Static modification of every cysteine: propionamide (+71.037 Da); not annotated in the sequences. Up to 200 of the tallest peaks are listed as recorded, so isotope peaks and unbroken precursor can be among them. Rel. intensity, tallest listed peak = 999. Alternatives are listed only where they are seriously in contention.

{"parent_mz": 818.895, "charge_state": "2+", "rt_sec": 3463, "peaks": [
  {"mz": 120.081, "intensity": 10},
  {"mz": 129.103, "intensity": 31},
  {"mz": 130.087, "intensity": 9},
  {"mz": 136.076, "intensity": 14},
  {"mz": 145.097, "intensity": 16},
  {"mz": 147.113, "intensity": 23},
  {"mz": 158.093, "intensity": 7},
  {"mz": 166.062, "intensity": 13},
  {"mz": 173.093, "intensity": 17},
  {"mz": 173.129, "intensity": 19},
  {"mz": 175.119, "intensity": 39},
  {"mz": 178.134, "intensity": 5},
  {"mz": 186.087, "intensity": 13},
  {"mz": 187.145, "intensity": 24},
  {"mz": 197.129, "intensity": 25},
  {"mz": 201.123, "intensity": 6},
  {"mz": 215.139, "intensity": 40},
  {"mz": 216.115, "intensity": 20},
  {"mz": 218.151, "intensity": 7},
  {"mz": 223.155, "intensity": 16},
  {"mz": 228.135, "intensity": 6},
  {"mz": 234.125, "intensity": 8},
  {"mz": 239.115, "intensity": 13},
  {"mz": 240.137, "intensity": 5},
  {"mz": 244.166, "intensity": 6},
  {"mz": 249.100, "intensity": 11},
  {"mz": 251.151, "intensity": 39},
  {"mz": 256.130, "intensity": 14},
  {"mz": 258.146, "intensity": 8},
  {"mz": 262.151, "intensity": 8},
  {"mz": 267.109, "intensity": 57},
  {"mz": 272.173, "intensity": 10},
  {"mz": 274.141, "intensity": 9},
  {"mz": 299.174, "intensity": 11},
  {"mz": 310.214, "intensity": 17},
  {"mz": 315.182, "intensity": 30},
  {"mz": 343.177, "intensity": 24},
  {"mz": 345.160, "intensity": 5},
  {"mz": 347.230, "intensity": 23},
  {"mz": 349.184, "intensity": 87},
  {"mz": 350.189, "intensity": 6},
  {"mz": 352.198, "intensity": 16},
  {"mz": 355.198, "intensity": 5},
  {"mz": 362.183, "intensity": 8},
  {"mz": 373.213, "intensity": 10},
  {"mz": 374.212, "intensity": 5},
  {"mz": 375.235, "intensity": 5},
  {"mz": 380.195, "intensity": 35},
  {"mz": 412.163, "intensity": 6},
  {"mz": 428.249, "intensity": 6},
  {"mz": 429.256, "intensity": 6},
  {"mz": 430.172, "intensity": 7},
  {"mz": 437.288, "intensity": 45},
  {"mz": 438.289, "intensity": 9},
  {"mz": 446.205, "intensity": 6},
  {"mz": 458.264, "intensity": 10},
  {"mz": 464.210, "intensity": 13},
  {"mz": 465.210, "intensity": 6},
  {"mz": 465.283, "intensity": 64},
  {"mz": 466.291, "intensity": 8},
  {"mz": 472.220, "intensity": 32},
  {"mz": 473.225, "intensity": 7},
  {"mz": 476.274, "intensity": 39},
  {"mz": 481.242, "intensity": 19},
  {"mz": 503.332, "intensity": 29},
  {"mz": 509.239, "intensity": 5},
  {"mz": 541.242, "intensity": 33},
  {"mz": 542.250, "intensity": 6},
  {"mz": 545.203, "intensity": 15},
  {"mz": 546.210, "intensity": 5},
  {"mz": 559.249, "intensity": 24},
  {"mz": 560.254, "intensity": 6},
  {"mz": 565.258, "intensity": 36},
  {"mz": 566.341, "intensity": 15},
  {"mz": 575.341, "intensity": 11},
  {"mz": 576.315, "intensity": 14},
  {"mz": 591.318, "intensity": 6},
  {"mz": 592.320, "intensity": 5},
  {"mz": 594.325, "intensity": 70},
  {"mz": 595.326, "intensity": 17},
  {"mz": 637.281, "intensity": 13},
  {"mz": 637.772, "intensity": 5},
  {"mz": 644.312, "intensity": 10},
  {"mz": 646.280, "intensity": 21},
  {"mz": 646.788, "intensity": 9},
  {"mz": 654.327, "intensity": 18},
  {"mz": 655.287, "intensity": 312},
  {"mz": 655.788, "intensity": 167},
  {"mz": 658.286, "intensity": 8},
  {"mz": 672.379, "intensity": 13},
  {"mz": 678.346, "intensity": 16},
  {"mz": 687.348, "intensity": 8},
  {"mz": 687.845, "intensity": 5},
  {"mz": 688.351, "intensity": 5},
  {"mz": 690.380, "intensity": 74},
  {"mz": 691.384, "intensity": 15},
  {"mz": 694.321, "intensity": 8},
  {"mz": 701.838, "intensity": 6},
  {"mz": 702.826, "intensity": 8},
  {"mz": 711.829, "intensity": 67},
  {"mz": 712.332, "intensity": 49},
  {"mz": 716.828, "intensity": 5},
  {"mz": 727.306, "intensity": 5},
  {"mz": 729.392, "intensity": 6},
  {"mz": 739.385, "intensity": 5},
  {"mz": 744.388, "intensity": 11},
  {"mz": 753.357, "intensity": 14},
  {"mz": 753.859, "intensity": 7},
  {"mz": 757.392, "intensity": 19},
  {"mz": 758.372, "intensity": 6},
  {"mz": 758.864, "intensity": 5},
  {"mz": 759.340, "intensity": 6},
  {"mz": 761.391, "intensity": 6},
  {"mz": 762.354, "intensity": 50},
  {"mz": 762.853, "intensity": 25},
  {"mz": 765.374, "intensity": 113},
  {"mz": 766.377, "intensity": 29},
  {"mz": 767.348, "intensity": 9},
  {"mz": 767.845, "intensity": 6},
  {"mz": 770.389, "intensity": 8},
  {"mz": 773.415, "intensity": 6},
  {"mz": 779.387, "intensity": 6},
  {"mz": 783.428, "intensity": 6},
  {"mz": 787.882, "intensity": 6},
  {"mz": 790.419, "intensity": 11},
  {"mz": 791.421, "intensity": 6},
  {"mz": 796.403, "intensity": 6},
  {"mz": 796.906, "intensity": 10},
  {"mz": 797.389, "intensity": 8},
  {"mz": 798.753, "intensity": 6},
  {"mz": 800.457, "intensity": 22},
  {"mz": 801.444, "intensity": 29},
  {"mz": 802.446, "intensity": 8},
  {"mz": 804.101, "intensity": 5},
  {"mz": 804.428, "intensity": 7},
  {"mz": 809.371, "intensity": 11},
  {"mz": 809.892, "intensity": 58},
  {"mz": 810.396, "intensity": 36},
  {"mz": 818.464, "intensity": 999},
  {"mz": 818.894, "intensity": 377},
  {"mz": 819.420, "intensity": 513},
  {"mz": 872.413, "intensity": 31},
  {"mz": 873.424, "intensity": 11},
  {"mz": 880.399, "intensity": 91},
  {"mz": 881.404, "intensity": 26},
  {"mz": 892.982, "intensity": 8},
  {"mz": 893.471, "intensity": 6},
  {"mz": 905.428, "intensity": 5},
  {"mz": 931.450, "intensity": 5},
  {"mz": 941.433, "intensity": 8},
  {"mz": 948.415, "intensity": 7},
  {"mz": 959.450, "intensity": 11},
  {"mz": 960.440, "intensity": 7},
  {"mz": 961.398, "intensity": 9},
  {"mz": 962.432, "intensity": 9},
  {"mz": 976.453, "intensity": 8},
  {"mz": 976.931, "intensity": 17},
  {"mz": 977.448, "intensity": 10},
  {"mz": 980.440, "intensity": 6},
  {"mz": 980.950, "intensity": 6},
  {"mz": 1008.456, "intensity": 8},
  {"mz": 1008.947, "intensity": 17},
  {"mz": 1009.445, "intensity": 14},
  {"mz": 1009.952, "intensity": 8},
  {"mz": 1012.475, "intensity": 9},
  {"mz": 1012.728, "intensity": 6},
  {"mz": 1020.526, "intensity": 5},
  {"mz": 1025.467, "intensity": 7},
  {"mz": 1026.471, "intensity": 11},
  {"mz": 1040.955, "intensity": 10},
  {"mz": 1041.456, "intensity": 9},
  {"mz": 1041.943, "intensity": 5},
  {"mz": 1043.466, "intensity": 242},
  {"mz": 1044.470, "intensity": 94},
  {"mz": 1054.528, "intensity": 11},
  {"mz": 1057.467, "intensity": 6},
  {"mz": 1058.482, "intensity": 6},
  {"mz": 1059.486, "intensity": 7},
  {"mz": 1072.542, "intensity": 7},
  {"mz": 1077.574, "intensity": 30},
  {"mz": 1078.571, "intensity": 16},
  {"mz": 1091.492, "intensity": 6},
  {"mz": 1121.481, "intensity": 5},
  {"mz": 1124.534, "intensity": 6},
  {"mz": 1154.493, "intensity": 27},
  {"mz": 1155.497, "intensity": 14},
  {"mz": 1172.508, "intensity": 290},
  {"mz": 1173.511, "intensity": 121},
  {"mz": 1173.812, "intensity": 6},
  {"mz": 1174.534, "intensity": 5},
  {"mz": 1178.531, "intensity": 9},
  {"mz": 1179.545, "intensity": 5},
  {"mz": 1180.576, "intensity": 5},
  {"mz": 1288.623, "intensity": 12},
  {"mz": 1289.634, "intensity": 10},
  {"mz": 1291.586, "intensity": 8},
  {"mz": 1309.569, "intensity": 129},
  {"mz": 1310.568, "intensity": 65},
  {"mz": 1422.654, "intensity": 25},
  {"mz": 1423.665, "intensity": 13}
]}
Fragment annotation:
175.119	y1 +R
262.151	y2 +S
349.184	y3 +S
464.210	y4 +D
565.258	y5 +T
678.346	y6 +I
765.374	y7 +S
880.399	y8 +D
1043.466	y9 +Y
1172.508	y10 +E
1309.569	y11 +H
655.287	y11^2
1422.654	y12 +I
711.829	y12^2
762.354	y13^2 +T
215.139	b2 +IT
465.283	b4 +IH
594.325	b5 +E
757.392	b6 +Y
872.413	b7 +D
959.450	b8 +S
1072.542	b9 +I
158.093	y1-NH3
1154.493	y10-H2O
646.280	y11-H2O^2
702.826	y12-H2O^2
197.129	b2-H2O
310.214	b3-H2O
576.315	b5-H2O
739.385	b6-H2O
941.433	b8-H2O
1054.528	b9-H2O
187.145	a2
437.288	a4
729.392	a6
931.450	a8
809.892	precursor-H2O^2
818.894	precursor^2
173.129	SI-CO internal
201.123	SI internal
223.155	IH-CO internal
239.115	HE-CO internal
249.100	HE-H2O internal
251.151	IH internal
267.109	HE internal
352.198	TIH internal
362.183	IHE-H2O internal
380.195	IHE internal
412.163	HEY-H2O internal
430.172	HEY internal
481.242	TIHE internal
545.203	HEYD internal
136.076	Y immonium
350.189	y3 iso1
438.289	a4 iso1
465.210	y4 iso1
466.291	b4 iso1
546.210	HEYD internal iso1
595.326	b5 iso1
646.788	y11-H2O^2 iso1
655.788	y11^2 iso1
712.332	y12^2 iso1
762.853	y13^2 iso1
766.377	y7 iso1
810.396	precursor-H2O^2 iso1
873.424	b7 iso1
881.404	y8 iso1
1044.470	y9 iso1
1155.497	y10-H2O iso1
1173.511	y10 iso1
1310.568	y11 iso1
1423.665	y12 iso1
Likeliest peptide: ITIHEYDSITDSSR, firm, 99%
Explained intensity: 54%; Cleavages seen: 13 of 13; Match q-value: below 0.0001

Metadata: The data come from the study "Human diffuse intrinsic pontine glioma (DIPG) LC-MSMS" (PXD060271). In terms of species, the sample is from Homo sapiens. The protease used was trypsin. Tandem mass spectra were obtained on Q Exactive HF by means of HCD fragmentation.